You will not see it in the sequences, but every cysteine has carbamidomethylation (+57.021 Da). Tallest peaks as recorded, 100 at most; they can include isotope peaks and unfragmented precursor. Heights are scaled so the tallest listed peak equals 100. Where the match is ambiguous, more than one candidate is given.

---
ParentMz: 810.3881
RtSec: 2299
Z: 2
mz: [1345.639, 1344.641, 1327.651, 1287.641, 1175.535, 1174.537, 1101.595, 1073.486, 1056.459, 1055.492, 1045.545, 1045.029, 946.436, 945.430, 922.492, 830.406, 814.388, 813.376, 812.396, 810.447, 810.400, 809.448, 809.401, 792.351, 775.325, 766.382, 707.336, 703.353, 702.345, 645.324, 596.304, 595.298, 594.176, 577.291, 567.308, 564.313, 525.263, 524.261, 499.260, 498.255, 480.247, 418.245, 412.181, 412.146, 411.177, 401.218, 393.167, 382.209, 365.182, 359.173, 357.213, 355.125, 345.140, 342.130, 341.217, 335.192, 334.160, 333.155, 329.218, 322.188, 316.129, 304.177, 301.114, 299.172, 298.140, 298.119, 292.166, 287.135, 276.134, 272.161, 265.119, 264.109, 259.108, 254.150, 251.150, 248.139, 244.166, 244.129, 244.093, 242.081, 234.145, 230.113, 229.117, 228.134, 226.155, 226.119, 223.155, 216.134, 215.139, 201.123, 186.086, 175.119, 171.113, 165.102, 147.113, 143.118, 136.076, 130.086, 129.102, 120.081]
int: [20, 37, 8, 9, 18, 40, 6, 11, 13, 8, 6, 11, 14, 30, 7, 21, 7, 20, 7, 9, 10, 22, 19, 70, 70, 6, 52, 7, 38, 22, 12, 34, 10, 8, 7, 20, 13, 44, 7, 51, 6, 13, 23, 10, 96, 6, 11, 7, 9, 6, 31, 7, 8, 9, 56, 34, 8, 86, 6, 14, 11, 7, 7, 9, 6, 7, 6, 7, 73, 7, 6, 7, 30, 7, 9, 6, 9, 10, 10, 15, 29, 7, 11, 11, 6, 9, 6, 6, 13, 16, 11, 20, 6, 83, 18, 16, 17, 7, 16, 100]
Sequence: FQGLTQDQGFYTSK
Match confidence: confident
PTMs: none; Theoretical neutral mass: 1618.7627 Da; Bond coverage: 12 of 13; Protein match: Dihydropyrimidine dehydrogenase [NADP(+)] (DPYD, Q12882); Location: 294-307; Organism: Homo sapiens; Observed mass: 1618.762 Da
Assignments: 147.11 -> y1, 234.15 -> y2, 335.19 -> y3, 498.26 -> y4, 645.32 -> y5, 702.35 -> y6, 830.41 -> y7, 945.43 -> y8, 1073.49 -> y9, 1174.54 -> y10, 1344.64 -> y12, 276.13 -> b2, 333.16 -> b3, 129.10 -> y1-H2O, 130.09 -> y1-NH3, 216.13 -> y2-H2O, 480.25 -> y4-H2O, 812.40 -> y7-H2O, 813.38 -> y7-NH3, 1056.46 -> y9-NH3, 259.11 -> b2-NH3, 316.13 -> b3-NH3, 248.14 -> a2, 143.12 -> int. GL-CO, 171.11 -> int. GL, 186.09 -> int. QG, 215.14 -> int. LT, 230.11 -> int. TQ, 244.09 -> int. QD, 254.15 -> int. GLT-H2O, 265.12 -> int. YT, 272.16 -> int. GLT, 299.17 -> int. QGL, 301.11 -> int. DQG, 345.14 -> int. TQD, 120.08 -> immonium F, 136.08 -> immonium Y, 334.16 -> b3 13C, 499.26 -> y4 13C, 703.35 -> y6 13C, 946.44 -> y8 13C, 1175.54 -> y10 13C, 1345.64 -> y12 13C

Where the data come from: Derived from Homo sapiens. The sample: clinical group: histologically normal; time: adult; material: monocytes; extract: basic reversed-phase peptide fractionation; method: basic reversed-phase fractionation, LTQ Orbitrap Elite; fraction: 13. These are HCD spectra.